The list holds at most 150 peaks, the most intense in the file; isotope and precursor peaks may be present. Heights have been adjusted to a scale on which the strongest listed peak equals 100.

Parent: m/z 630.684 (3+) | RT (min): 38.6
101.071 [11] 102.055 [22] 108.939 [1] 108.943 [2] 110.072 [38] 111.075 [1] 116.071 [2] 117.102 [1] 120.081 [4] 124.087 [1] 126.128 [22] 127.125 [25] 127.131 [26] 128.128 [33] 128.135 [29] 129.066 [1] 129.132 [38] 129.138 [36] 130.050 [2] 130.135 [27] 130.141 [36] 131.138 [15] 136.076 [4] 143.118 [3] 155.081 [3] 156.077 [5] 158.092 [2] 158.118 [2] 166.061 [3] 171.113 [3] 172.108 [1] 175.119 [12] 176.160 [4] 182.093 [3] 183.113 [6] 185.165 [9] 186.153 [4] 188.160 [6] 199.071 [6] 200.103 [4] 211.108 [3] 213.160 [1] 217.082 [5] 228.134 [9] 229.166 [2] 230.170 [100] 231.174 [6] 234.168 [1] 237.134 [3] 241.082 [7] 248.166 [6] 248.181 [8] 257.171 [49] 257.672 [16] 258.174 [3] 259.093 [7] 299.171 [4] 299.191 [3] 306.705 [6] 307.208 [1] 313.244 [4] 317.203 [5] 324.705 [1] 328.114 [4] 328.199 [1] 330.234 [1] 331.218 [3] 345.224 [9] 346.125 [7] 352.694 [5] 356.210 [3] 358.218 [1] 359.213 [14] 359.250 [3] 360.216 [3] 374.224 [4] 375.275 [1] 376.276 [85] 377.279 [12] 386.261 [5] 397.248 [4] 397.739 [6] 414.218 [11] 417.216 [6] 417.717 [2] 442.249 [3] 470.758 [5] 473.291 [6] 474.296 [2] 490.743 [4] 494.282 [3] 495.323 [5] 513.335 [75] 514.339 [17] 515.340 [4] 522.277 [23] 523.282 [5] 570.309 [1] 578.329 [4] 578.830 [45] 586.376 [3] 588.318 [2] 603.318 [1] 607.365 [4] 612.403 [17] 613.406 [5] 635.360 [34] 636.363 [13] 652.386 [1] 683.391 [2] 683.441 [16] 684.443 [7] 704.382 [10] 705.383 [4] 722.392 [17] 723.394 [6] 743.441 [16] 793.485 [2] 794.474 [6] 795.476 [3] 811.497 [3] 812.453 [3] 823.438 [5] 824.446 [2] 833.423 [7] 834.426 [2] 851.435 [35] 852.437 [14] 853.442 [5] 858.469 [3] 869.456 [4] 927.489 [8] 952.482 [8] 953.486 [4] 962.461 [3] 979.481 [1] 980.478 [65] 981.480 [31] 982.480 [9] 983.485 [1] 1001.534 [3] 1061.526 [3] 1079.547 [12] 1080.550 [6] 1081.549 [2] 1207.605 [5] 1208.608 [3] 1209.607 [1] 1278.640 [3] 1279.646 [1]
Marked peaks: Q immonium (101.07); E immonium (102.06); H immonium (110.07); H immonium 13C (111.08); reporter ion (126.13); reporter ion (127.13); reporter ion (127.13); reporter ion (128.13); reporter ion (128.14); reporter ion (129.13); reporter ion (129.14); reporter ion (130.14); reporter ion (130.14); reporter ion (131.14); Y immonium (136.08); int. AV-CO (143.12); int. AV (171.11); int. QA-CO (172.11); int. SE-H2O (199.07); int. QA (200.10); int. SE (217.08); int. VQ (228.13); cleaved tag (230.17); cleaved tag 13C (231.17); int. VH (237.13); int. EE-H2O (241.08); y2++ (257.17); y2++ 13C (257.67); y2++ 13C2 (258.17); int. EE (259.09); int. VQA (299.17); y3++ (306.71); y3++ 13C (307.21); int. SEE-H2O (328.11); a1 (331.22); int. SEE (346.13); b1 (359.21); y1-NH3 (359.25); b1 13C (360.22); y1 (376.28); y1 13C (377.28); y5-NH3++ (397.74); a2 (494.28); y2-H2O (495.32); y2 (513.34); y2 13C (514.34); y2 13C2 (515.34); b2 (522.28); b2 13C (523.28); a3 (607.37); y3 (612.40); y3 13C (613.41); b3 (635.36); b3 13C (636.36); y4 (683.44); y4 13C (684.44); b4-H2O (704.38); b4-H2O 13C (705.38); b4 (722.39); b4 13C (723.39); y5-NH3 (794.47); y5-NH3 13C (795.48); y5 (811.50); a5 (823.44); a5 13C (824.45); b5-H2O (833.42); b5-H2O 13C (834.43); b5 (851.44); b5 13C (852.44); b5 13C2 (853.44); a6 (952.48); a6 13C (953.49); b6-H2O (962.46); b6 (980.48); b6 13C (981.48); b6 13C2 (982.48); b6 13C3 (983.49); b7-H2O (1061.53); b7 (1079.55); b7 13C (1080.55); b7 13C2 (1081.55); b8 (1207.61); b8 13C (1208.61); b8 13C2 (1209.61); b9 (1278.64); b9 13C (1279.65)
Proposed peptide: (tmt)-EYLSEEVQAVHK(tmt)
Est. probability: 0.99
Mods: a TMT 6/10/11-plex tag on the N-terminus and a TMT 6/10/11-plex tag on K12; Bond coverage: 11 of 11; Protein match: Ubiquitin carboxyl-terminal hydrolase 39 (Usp39, Q3TIX9); Residues: 481-492; Species: Mus musculus; Neutral mass: 1889.030 Da

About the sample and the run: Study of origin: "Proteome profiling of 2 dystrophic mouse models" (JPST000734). Organism(s): Mus musculus. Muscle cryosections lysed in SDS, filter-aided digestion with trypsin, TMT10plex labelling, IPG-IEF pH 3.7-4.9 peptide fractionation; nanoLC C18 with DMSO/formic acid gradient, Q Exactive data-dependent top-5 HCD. Conditions of this sample: strain: C57BL/6 background; material: tibialis anterior muscle; health: mixed: healthy and Duchenne muscular dystrophy models; multiplexed genotypes: wild type, mdx, mdx52 (3 mice each); fraction: IEF fraction 66. Proteins were subjected to digestion with trypsin. Instrument: Q Exactive (fragmentation by HCD).